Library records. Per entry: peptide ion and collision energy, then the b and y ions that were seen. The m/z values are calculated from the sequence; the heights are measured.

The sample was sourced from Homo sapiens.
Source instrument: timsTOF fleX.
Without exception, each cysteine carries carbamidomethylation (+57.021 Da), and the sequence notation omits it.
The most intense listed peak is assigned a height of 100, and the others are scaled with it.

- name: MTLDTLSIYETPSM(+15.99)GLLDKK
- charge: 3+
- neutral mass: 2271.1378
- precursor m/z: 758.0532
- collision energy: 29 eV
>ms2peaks
233.095 : 75 <b2>
553.300 : 41 <y10++>
675.338 : 100 <b6>
699.353 : 26 <y12++>
762.370 : 56 <b7>
799.411 : 38 <y14++>
906.477 : 50 <y16++>
907.492 : 7 <y8>
963.990 : 16 <y17++>
1004.544 : 39 <y9>
1020.532 : 62 <y18++>
1071.056 : 50 <y19++>
1268.608 : 32 <b11>
//

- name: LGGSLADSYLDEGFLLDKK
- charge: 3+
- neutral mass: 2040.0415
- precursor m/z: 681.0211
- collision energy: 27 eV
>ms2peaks
275.208 : 8 <y2>
315.166 : 69 <b4>
428.250 : 90 <b5>
503.319 : 72 <y4>
614.314 : 39 <b7>
670.858 : 60 <y11++>
763.471 : 68 <y6>
771.888 : 56 <y13++>
807.406 : 56 <y14++>
820.493 : 41 <y7>
863.949 : 80 <y15++>
907.465 : 56 <y16++>
935.975 : 55 <y17++>
964.486 : 100 <y18++>
1064.562 : 44 <y9>
//

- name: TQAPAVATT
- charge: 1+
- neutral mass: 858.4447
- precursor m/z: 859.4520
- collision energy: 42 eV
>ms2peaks
301.151 : 21 <b3>
391.219 : 9 <y4>
462.256 : 9 <y5>
469.241 : 18 <b5>
559.309 : 100 <y6>
568.309 : 40 <b6>
630.346 : 44 <y7>
639.346 : 37 <b7>
740.394 : 27 <b8>
//

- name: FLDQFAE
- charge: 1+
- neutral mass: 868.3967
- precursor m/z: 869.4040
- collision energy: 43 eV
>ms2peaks
261.160 : 100 <b2>
366.166 : 11 <y3>
376.187 : 19 <b3>
494.225 : 58 <y4>
504.245 : 92 <b4>
609.251 : 38 <y5>
651.314 : 84 <b5>
722.336 : 49 <y6>
722.351 : 60 <b6>
//

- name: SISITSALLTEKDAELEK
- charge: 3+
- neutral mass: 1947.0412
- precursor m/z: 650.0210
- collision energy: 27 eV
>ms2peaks
502.287 : 35 <b5>
531.769 : 46 <y9++>
588.311 : 51 <y10++>
589.319 : 39 <y5>
723.888 : 55 <y13++>
773.440 : 35 <b8>
774.412 : 85 <y14++>
830.954 : 43 <y15++>
832.441 : 77 <y7>
874.470 : 100 <y16++>
1062.531 : 52 <y9>
//

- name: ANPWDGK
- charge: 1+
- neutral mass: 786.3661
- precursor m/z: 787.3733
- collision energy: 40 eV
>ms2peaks
319.161 : 100 <y3>
469.219 : 32 <b4>
505.241 : 45 <y4>
584.246 : 47 <b5>
602.293 : 89 <y5>
641.268 : 70 <b6>
//

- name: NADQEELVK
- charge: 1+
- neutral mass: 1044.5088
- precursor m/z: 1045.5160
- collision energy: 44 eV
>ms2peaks
429.173 : 100 <b4>
558.215 : 26 <b5>
617.350 : 21 <y5>
687.258 : 36 <b6>
745.409 : 56 <y6>
800.342 : 60 <b7>
860.436 : 44 <y7>
899.411 : 93 <b8>
931.473 : 73 <y8>
//

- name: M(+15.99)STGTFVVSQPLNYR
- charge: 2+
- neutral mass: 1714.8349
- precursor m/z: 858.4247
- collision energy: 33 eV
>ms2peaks
452.225 : 65 <y3>
494.192 : 20 <b5>
565.309 : 42 <y4>
641.260 : 34 <b6>
662.362 : 100 <y5>
740.328 : 50 <b7>
790.421 : 55 <y6>
839.397 : 48 <b8>
877.453 : 60 <y7>
926.429 : 48 <b9>
976.521 : 18 <y8>
1054.487 : 29 <b10>
1075.589 : 27 <y9>
1380.727 : 21 <y12>
//

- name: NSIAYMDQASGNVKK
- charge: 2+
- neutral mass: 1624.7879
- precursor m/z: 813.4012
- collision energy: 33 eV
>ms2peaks
386.203 : 48 <b4>
488.319 : 39 <y4>
632.373 : 100 <y6>
703.410 : 27 <y7>
831.468 : 43 <y8>
1077.536 : 48 <y10>
1240.599 : 11 <y11>
1311.636 : 50 <y12>
//

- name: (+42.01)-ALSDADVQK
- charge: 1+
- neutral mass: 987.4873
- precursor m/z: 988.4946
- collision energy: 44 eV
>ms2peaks
374.240 : 51 <y3>
500.235 : 56 <b5>
560.304 : 65 <y5>
615.262 : 62 <b6>
714.330 : 78 <b7>
762.363 : 85 <y7>
875.447 : 100 <y8>
//

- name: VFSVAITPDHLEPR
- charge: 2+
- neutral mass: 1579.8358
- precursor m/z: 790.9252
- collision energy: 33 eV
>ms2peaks
334.176 : 91 <b3>
401.214 : 64 <y3>
433.245 : 75 <b4>
504.282 : 73 <b5>
617.366 : 96 <b6>
651.357 : 72 <y5>
718.413 : 54 <b7>
766.384 : 54 <y6>
863.437 : 57 <y7>
930.493 : 41 <b9>
964.485 : 100 <y8>
1067.552 : 24 <b10>
1077.569 : 61 <y9>
1148.606 : 50 <y10>
1247.674 : 73 <y11>
1309.679 : 25 <b12>
1334.706 : 63 <y12>
//

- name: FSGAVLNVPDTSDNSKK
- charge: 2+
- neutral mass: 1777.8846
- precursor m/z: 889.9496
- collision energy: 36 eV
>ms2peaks
363.166 : 71 <b4>
462.235 : 73 <b5>
575.319 : 56 <b6>
689.362 : 100 <b7>
779.389 : 56 <y7>
788.430 : 71 <b8>
894.416 : 10 <y8>
991.469 : 48 <y9>
1000.510 : 21 <b10>
1090.537 : 35 <y10>
1188.589 : 91 <b12>
1204.580 : 94 <y11>
1317.664 : 57 <y12>
//